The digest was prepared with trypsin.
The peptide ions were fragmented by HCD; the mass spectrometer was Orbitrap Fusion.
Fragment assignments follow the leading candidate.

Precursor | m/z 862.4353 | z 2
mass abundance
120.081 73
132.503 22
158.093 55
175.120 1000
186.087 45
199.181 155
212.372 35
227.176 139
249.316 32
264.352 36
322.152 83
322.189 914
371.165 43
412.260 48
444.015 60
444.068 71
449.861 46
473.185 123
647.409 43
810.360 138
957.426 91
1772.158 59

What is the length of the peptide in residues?
14 residues in total.

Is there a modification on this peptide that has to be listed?
Yes, list trioxidation on C12.

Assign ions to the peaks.
175.120 is y1 +R; 322.189 is y2 +F; 473.185 is y3 +C[Trioxidation]; 810.360 is y6 +HIS; 957.426 is y7 +F; 227.176 is b2 +LL; 412.260 is b4 +AN; 158.093 is y1-17; 199.181 is a2; 186.087 is internal-AN; 120.081 is Imm-F

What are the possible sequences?
LLANQQVFHISC[Trioxidation]FR
P(correct): 90%

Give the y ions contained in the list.
y1, y2, y3, y6 and y7.

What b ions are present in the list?
b2 and b4.